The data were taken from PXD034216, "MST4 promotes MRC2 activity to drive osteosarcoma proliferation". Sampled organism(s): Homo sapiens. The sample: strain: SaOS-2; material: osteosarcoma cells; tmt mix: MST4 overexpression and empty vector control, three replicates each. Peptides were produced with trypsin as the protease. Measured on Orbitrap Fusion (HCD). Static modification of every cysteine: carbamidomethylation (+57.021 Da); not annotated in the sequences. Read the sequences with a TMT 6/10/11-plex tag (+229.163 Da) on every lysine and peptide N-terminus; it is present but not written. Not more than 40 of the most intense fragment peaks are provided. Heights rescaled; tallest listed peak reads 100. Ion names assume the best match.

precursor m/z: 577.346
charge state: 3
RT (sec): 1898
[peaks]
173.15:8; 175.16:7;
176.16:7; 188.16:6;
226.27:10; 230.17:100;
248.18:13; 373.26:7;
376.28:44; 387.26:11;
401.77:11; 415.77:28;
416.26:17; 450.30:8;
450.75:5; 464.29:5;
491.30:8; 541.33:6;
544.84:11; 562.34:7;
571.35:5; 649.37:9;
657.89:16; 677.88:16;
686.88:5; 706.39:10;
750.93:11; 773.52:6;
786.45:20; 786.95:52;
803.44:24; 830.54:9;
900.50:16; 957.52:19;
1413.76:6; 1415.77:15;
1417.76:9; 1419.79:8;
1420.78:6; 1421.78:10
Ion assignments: {"230.17": "tag ion", "376.28": "y1", "387.26": "b2^2", "415.77": "b3^2", "416.26": "b1", "450.75": "y7^2", "464.29": "b4^2", "491.30": "y2", "541.33": "b6^2", "562.34": "y3", "571.35": "precursor-H2O^3", "649.37": "y4", "657.89": "y9^2", "677.88": "b9^2", "706.39": "y5", "773.52": "b2", "803.44": "y6", "830.54": "b3", "900.50": "y7", "957.52": "y8"}
Call: WKGPPGSADK
Conf.: confident
Modifications: only the fixed ones
Formula: C71[13C]12H131N16[15N]3O20
Explained intensity: 61%
Bond coverage: 9 of 9
Source protein: Exosome RNA helicase MTR4 (MTREX, P42285)
Species: Homo sapiens